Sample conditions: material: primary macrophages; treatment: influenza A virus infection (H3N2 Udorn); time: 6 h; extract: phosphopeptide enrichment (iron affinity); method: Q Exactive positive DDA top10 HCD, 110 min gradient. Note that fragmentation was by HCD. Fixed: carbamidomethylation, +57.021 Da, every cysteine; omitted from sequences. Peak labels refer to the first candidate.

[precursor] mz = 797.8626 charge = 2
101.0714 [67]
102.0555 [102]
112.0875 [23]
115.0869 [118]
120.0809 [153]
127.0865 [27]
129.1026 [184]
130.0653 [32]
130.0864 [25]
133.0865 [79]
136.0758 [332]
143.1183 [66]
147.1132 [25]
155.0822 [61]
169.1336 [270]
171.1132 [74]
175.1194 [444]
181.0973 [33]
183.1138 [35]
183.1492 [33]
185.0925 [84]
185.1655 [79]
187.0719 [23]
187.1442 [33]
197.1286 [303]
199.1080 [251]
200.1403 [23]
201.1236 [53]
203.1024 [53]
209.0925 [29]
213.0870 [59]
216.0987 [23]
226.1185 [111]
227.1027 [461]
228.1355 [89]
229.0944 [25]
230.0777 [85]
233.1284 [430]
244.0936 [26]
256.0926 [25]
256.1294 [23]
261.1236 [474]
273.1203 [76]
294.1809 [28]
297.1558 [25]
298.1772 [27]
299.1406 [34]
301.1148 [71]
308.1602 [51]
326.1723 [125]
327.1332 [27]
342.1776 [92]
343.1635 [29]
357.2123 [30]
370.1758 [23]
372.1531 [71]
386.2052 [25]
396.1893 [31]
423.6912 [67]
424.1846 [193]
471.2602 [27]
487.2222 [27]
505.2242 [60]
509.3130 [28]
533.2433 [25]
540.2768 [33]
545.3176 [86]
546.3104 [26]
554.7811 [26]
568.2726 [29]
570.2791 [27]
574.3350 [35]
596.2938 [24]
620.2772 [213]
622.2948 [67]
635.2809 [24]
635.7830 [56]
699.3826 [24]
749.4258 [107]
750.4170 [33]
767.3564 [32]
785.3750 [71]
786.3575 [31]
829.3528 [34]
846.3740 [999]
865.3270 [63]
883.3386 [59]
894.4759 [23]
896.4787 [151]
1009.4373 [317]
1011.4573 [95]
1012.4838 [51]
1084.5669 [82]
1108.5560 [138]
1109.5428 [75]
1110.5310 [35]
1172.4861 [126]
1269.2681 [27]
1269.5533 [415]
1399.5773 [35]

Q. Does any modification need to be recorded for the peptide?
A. No modifications to list.

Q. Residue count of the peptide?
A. Number of residues: 13.

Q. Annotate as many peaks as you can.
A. 175.1194 = y1 +R, 533.2433 = y4 +GWD, 620.2772 = y5 +S, 846.3740 = y7 +PE, 423.6912 = y7++, 1009.4373 = y8 +Y, 505.2242 = y8++, 1269.5533 = y10 +PY, 635.2809 = y10++, 197.1286 = b2 +VP, 326.1723 = b3 +E, 273.1203 = y2-NH3, 829.3528 = y7-NH3, 308.1602 = b3-H2O, 568.2726 = b5-H2O, 169.1336 = a2, 298.1772 = a3, 199.1080 = int PE-CO, 209.0925 = int PE-H2O, 227.1027 = int PE, 233.1284 = int PY-CO, 261.1236 = int PY, 299.1406 = int YY-CO, 327.1332 = int YY, 424.1846 = int PYY, 487.2222 = int PEPY, 102.0555 = imm. E, 112.0875 = imm. R-NH3, 136.0758 = imm. Y

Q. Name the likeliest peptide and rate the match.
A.
- VPEPYYPESGWDR - 0.99